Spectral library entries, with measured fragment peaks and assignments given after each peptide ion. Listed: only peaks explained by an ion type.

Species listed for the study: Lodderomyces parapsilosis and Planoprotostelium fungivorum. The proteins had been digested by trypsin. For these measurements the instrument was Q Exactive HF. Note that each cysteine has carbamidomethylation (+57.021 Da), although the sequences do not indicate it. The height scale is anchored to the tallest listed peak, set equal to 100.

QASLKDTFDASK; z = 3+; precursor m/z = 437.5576
120.081 | 74 "imm F"; 129.102 | 100 "y1-H2O"; 130.086 | 20 "y1-NH3"
147.113 | 29 "y1"; 172.108 | 5 "a2"; 182.092 | 12 "b2-H2O"
183.076 | 6 "b2-NH3"; 216.134 | 13 "y2-H2O"; 234.145 | 34 "y2"
269.125 | 13 "b3-H2O"; 287.171 | 3 "y3-H2O"; 305.182 | 17 "y3"
346.138 | 4 "int DTF-H2O"; 364.149 | 3 "int DTF"; 382.207 | 7 "b4-H2O"
402.200 | 3 "y4-H2O"; 403.180 | 3 "y4-NH3"; 420.208 | 21 "y4"
567.275 | 8 "y5"; 626.314 | 6 "b6-NH3"; 668.320 | 6 "y6"
727.359 | 5 "b7-NH3"; 765.341 | 5 "y7-H2O"; 783.350 | 9 "y7"
911.447 | 3 "y8"
Confidence in the match: almost certain, 99%